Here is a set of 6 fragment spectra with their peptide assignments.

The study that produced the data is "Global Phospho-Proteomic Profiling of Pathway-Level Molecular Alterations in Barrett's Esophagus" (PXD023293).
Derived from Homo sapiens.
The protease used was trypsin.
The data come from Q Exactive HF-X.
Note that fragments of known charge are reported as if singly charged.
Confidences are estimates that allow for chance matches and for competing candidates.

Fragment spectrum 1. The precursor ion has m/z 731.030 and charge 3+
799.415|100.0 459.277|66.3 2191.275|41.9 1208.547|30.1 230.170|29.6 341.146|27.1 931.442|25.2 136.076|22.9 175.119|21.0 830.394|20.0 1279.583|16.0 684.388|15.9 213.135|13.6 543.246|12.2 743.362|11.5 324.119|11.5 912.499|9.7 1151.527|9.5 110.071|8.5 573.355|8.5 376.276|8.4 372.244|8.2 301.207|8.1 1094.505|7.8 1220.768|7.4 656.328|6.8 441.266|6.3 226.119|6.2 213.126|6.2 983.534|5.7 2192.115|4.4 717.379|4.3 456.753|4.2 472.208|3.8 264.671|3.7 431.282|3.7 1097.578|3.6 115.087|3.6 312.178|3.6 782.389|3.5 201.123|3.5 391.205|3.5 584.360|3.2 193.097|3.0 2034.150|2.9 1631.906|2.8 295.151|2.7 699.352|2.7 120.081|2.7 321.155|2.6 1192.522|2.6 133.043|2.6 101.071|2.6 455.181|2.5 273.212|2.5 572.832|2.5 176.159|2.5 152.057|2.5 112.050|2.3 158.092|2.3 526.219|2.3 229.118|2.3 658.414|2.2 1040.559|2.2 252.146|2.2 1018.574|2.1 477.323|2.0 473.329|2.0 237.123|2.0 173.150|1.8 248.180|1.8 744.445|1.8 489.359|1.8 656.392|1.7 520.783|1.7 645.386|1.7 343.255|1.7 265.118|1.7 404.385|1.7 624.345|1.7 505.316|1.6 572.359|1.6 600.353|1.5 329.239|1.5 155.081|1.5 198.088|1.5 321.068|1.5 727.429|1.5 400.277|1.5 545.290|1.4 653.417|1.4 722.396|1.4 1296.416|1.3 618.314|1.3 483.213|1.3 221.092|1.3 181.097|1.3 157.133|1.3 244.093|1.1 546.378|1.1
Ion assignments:
| m/z | ion |
|---|---|
| 799.42 | b6 |
| 459.28 | b3 |
| 1208.55 | y11 |
| 230.17 | whole tag |
| 341.15 | internal PQD |
| 931.44 | y8 |
| 136.08 | Imm-Y |
| 175.12 | y1 |
| 830.39 | y7 |
| 1279.58 | y12 |
| 684.39 | b5 |
| 543.25 | y4 |
| 743.36 | y6 |
| 912.50 | b7 |
| 1151.53 | y10 |
| 110.07 | Imm-H |
| 372.24 | b2 |
| 301.21 | b1 |
| 1094.51 | y9 |
| 656.33 | y5 |
| 441.27 | b3-H2O |
| 226.12 | internal PQ |
| 983.53 | b8 |
| 472.21 | y3 |
| 431.28 | a3 |
| 1097.58 | b10 |
| 312.18 | y2 |
| 782.39 | b6-NH3 |
| 201.12 | internal SL |
| 193.10 | internal GY-CO |
| 295.15 | y2-NH3 |
| 133.04 | Imm-C(cam) |
| 101.07 | Imm-Q |
| 455.18 | y3-NH3 |
| 273.21 | a1 |
| 158.09 | y1-NH3 |
| 526.22 | y4-NH3 |
| 229.12 | internal DL |
| 1040.56 | b9 |
| 237.12 | internal YT-CO |
| 656.39 | a5 |
| 265.12 | internal YT |
| 221.09 | internal GY |
| 244.09 | internal QD |
Leading candidate: [+229.1629]-AASPQDLAGGYTSSLAC[+57.0215]HR
Estimated confidence: near certain, 99%
Alternatives: n/a
Chemical formula: C89[13C]4H148N27[15N]O31S
Share of listed intensity explained: 72%
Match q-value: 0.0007
Source protein: CDK-activating kinase assembly factor MAT1 (MNAT1, P51948)
Location: 277-295
Organism: Homo sapiens

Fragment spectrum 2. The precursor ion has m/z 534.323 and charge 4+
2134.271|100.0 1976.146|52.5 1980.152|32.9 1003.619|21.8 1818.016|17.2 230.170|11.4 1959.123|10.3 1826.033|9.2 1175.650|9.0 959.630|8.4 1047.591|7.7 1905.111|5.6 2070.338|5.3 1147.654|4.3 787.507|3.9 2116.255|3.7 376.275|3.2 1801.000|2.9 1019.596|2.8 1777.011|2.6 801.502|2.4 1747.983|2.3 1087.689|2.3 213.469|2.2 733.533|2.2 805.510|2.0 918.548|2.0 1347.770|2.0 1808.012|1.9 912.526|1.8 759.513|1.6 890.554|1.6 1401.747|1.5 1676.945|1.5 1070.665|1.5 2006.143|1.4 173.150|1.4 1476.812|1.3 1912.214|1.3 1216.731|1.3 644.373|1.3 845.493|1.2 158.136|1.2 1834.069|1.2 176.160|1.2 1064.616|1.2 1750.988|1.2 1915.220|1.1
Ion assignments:
| m/z | ion |
|---|---|
| 2134.27 | prec |
| 230.17 | whole tag |
| 1175.65 | b6 |
| 959.63 | y4 |
| 1047.59 | b5 |
| 1147.65 | a6 |
| 787.51 | b3 |
| 376.28 | y1 |
| 1019.60 | a5 |
| 1087.69 | y5 |
| 733.53 | y2 |
| 918.55 | b4 |
| 1347.77 | y7 |
| 759.51 | a3 |
| 890.55 | a4 |
| 1401.75 | b8 |
| 1070.67 | y5-NH3 |
| 1476.81 | y8 |
| 1216.73 | y6 |
| 1834.07 | y9 |
Leading candidate: [+229.1629]-AK[+229.1629]EMEQPEK[+229.1629]K[+229.1629]
Estimated confidence: very likely, 90%
Alternatives: n/a
Chemical formula: C83[13C]16H168N18[15N]4O26S
Share of listed intensity explained: 47%
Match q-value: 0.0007
Source protein: Beta/gamma crystallin domain-containing protein 1 (CRYBG1, Q9Y4K1)
Location: 723-732
Organism: Homo sapiens

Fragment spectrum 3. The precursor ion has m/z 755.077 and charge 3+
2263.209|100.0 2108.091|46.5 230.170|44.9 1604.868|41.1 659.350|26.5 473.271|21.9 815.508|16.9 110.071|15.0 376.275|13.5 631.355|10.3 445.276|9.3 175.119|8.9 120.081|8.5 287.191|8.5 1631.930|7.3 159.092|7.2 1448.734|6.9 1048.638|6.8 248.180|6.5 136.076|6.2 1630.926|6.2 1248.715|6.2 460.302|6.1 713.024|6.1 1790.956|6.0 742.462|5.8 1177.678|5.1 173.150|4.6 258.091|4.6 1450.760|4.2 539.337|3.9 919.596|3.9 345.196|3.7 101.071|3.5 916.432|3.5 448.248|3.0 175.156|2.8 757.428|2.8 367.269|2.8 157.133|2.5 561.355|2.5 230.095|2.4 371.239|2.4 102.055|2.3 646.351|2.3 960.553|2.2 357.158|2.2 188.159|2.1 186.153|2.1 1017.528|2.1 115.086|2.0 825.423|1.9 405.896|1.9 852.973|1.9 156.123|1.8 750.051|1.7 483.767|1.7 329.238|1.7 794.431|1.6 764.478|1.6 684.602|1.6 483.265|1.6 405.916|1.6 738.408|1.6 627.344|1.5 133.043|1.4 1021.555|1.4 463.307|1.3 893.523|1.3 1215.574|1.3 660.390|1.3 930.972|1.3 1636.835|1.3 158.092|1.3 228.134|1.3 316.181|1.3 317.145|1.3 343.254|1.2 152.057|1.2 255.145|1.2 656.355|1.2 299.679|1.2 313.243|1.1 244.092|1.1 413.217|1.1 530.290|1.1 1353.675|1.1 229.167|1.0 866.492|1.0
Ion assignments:
| m/z | ion |
|---|---|
| 2263.21 | prec |
| 230.17 | whole tag |
| 1604.87 | y10 |
| 659.35 | b3 |
| 473.27 | b2 |
| 376.28 | y1 |
| 631.36 | a3 |
| 445.28 | a2 |
| 287.19 | b1 |
| 159.09 | Imm-W |
| 1048.64 | y5 |
| 1248.72 | y7 |
| 460.30 | y4^2+ |
| 1790.96 | y11 |
| 1177.68 | y6 |
| 919.60 | y4 |
| 916.43 | b5 |
| 367.27 | y2^2+ |
| 102.06 | Imm-E |
| 357.16 | internal PC[+57.0215]V |
| 794.43 | y10-NH3^2+ |
| 133.04 | Imm-C(cam) |
| 1215.57 | b8 |
Leading candidate: [+229.1629]-GWWPC[+57.0215]VAEEGEK[+229.1629]K[+229.1629]
Estimated confidence: near certain, 99%
Alternatives: n/a
Chemical formula: C95[13C]12H162N21[15N]3O27S
Share of listed intensity explained: 58%
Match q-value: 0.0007
Source protein: Dysferlin (DYSF, O75923)
Location: 1967-1979
Organism: Homo sapiens

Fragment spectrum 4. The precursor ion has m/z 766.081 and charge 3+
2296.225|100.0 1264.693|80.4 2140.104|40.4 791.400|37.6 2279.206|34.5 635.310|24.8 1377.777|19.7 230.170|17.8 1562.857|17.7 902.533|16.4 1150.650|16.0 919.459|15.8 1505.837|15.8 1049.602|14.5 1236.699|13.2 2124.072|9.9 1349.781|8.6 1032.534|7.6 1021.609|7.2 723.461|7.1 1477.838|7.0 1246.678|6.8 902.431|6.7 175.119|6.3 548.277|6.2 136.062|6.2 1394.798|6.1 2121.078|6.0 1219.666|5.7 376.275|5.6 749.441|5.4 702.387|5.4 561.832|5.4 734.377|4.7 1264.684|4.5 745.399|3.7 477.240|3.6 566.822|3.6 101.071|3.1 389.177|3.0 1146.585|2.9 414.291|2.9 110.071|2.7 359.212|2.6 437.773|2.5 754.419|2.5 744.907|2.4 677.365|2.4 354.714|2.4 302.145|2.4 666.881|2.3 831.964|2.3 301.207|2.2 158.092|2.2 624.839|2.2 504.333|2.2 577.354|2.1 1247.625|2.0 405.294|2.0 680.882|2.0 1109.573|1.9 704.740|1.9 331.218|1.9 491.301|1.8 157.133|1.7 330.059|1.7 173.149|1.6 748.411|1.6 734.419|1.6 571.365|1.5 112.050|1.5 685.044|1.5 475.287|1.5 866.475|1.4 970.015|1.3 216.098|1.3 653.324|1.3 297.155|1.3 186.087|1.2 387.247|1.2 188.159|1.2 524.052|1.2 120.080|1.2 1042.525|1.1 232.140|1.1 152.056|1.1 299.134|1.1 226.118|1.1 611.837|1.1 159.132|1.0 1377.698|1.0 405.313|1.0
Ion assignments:
| m/z | ion |
|---|---|
| 2296.23 | prec |
| 1264.69 | b7 |
| 791.40 | y9 |
| 635.31 | y7 |
| 1377.78 | b8 |
| 230.17 | whole tag |
| 1562.86 | b10 |
| 902.53 | b4 |
| 1150.65 | b6 |
| 919.46 | y10 |
| 1505.84 | b9 |
| 1049.60 | b5 |
| 1236.70 | a7 |
| 1349.78 | a8 |
| 1032.53 | y11 |
| 1021.61 | a5 |
| 1477.84 | a9 |
| 1246.68 | b7-H2O |
| 902.43 | y10-NH3 |
| 175.12 | y1 |
| 548.28 | y6 |
| 734.38 | y8 |
| 477.24 | y5 |
| 566.82 | b6-H2O^2+ |
| 101.07 | Imm-Q |
| 389.18 | y4-NH3 |
| 1146.59 | y12 |
| 359.21 | b1 |
| 744.91 | b9-NH3^2+ |
| 302.15 | y3-NH3 |
| 158.09 | y1-NH3 |
| 1247.63 | y13 |
| 680.88 | b8-NH3^2+ |
| 331.22 | a1 |
| 866.48 | b12-NH3^2+ |
| 216.10 | internal TN |
| 186.09 | internal QG |
| 387.25 | b3^2+ |
| 120.08 | Imm-F |
| 232.14 | y2 |
Leading candidate: [+229.1629]-EK[+229.1629]GEFTNLQGVSAASSGR
Estimated confidence: near certain, 99%
Alternatives: n/a
Chemical formula: C92[13C]8H164N26[15N]2O33
Share of listed intensity explained: 70%
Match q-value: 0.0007
Source protein: Tripartite motif-containing protein 3 (TRIM3, O75382)
Location: 482-499
Organism: Homo sapiens

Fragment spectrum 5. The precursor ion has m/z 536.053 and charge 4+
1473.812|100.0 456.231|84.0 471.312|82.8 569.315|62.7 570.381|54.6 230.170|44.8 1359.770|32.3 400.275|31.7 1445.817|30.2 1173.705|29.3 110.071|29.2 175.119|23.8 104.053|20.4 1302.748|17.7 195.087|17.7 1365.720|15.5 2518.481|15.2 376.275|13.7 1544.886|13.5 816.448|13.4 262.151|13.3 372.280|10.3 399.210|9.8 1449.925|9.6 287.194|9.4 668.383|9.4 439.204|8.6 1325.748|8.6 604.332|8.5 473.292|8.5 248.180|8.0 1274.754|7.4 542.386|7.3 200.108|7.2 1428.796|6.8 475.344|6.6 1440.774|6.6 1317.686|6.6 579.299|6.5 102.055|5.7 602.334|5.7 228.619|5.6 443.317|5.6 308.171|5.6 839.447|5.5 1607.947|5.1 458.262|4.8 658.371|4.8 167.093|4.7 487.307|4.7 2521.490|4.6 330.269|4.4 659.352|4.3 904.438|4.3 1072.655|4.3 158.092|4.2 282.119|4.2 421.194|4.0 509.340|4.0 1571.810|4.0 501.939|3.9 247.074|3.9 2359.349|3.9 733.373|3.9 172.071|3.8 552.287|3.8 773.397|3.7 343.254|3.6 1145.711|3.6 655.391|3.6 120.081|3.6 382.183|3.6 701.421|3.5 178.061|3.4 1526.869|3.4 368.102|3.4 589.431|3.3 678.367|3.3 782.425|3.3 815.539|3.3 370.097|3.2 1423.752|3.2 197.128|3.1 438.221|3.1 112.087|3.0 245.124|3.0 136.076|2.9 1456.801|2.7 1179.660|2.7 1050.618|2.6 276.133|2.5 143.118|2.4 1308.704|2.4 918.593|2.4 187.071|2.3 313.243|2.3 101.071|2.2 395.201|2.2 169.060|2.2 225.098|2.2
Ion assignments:
| m/z | ion |
|---|---|
| 1473.81 | b10 |
| 456.23 | y4 |
| 471.31 | b3 |
| 569.32 | y5 |
| 570.38 | b4 |
| 230.17 | whole tag |
| 1359.77 | b9 |
| 400.28 | b2 |
| 1445.82 | a10 |
| 1173.71 | b7 |
| 110.07 | Imm-H |
| 175.12 | y1 |
| 104.05 | Imm-M |
| 1302.75 | b8 |
| 195.09 | internal GH |
| 816.45 | b6 |
| 262.15 | y2 |
| 372.28 | a2 |
| 399.21 | y3 |
| 287.19 | b1 |
| 668.38 | y6 |
| 439.20 | y4-NH3 |
| 1325.75 | y10 |
| 604.33 | internal MDK[+229.1629] |
| 473.29 | internal DK[+229.1629] |
| 1274.75 | a8 |
| 542.39 | a4 |
| 200.11 | y3^2+ |
| 1440.77 | y11 |
| 102.06 | Imm-E |
| 602.33 | internal DK[+229.1629]E |
| 228.62 | y4^2+ |
| 443.32 | a3 |
| 308.17 | internal LGH |
| 839.45 | y8 |
| 658.37 | internal K[+229.1629]EGN |
| 167.09 | internal GH-CO |
| 487.31 | internal K[+229.1629]E |
| 659.35 | internal DK[+229.1629]EG |
| 158.09 | y1-NH3 |
| 282.12 | internal GHS |
| 1571.81 | y12 |
| 247.07 | internal MD |
| 733.37 | internal MDK[+229.1629]E |
| 172.07 | internal GN |
| 552.29 | y5-NH3 |
| 1145.71 | a7 |
| 382.18 | y3-NH3 |
| 701.42 | b5 |
| 782.43 | y7 |
| 1423.75 | y11-NH3 |
| 438.22 | y4-H2O |
| 112.09 | Imm-R-NH3 |
| 245.12 | y2-NH3 |
| 187.07 | internal EG |
| 395.20 | internal LGHS |
| 169.06 | internal EG-H2O |
| 225.10 | internal HS |
Leading candidate: [+229.1629]-GIAVMDK[+229.1629]EGNVLGHSR
Estimated confidence: near certain, 99%
Alternatives: n/a
Chemical formula: C86[13C]8H159N25[15N]2O27S
Share of listed intensity explained: 81%
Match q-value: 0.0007
Source protein: Sideroflexin-4 (SFXN4, Q6P4A7)
Location: 224-239
Organism: Homo sapiens

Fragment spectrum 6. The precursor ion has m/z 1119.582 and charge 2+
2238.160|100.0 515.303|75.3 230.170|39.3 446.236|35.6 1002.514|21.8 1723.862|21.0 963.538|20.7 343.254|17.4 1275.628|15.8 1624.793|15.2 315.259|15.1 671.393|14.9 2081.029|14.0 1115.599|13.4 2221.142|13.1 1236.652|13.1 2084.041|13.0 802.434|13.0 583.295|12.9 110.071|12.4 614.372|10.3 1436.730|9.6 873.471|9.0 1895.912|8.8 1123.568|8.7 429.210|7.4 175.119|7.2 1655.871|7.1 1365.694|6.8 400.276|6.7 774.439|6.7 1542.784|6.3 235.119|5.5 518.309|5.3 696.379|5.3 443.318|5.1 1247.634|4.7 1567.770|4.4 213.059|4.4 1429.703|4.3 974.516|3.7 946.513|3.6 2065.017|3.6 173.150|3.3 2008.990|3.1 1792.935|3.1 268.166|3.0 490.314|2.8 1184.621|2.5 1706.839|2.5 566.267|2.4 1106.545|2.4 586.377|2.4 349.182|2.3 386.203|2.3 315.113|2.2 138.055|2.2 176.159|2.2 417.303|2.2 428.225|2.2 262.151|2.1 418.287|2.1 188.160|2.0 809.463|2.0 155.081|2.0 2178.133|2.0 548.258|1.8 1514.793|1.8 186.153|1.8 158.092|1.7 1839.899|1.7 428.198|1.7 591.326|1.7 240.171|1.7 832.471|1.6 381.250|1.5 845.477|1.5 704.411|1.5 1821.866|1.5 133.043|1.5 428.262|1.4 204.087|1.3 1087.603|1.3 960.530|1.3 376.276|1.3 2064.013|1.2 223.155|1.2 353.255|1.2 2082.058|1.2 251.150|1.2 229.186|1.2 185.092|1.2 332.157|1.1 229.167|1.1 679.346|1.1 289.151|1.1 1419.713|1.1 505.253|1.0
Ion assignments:
| m/z | ion |
|---|---|
| 2238.16 | prec |
| 515.30 | b3 |
| 230.17 | whole tag |
| 446.24 | y4 |
| 1002.51 | b8 |
| 1723.86 | y16 |
| 963.54 | y9 |
| 343.25 | b1 |
| 1275.63 | b10 |
| 1624.79 | y15 |
| 315.26 | a1 |
| 671.39 | b5 |
| 1115.60 | b9 |
| 1236.65 | y11 |
| 802.43 | b6 |
| 583.30 | y5 |
| 110.07 | Imm-H |
| 614.37 | b4 |
| 1436.73 | y13 |
| 873.47 | b7 |
| 1895.91 | y18 |
| 1123.57 | y10 |
| 429.21 | y4-NH3 |
| 175.12 | y1 |
| 1655.87 | b14 |
| 1365.69 | y12 |
| 400.28 | b2 |
| 774.44 | a6 |
| 1542.78 | b13 |
| 235.12 | internal HP |
| 518.31 | internal PGLLH |
| 696.38 | y6 |
| 1247.63 | a10 |
| 1567.77 | y14 |
| 1429.70 | b12 |
| 974.52 | a8 |
| 946.51 | y9-NH3 |
| 1792.94 | b15 |
| 268.17 | internal PGL |
| 1706.84 | y16-NH3 |
| 566.27 | y5-NH3 |
| 1106.55 | y10-NH3 |
| 586.38 | a4 |
| 349.18 | y3 |
| 315.11 | internal C[+57.0215]PG |
| 428.23 | y4-H2O |
| 262.15 | y2 |
| 809.46 | y7 |
| 155.08 | internal PG |
| 1514.79 | a13 |
| 158.09 | y1-NH3 |
| 428.20 | internal LC[+57.0215]PG |
| 381.25 | internal PGLL |
| 845.48 | a7 |
| 1821.87 | y17-NH3 |
| 133.04 | Imm-C(cam) |
| 1087.60 | a9 |
| 223.16 | internal LH-CO |
| 251.15 | internal LH |
| 185.09 | internal PS |
| 332.16 | y3-NH3 |
| 679.35 | y6-NH3 |
| 1419.71 | y13-NH3 |
Leading candidate: [+229.1629]-LGDVGMAELC[+57.0215]PGLLHPSSR
Estimated confidence: near certain, 99%
Alternatives: n/a
Chemical formula: C93[13C]4H161N26[15N]O29S2
Share of listed intensity explained: 86%
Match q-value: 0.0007
Source protein: Ribonuclease inhibitor (RNH1, P13489)
Location: 239-257
Organism: Homo sapiens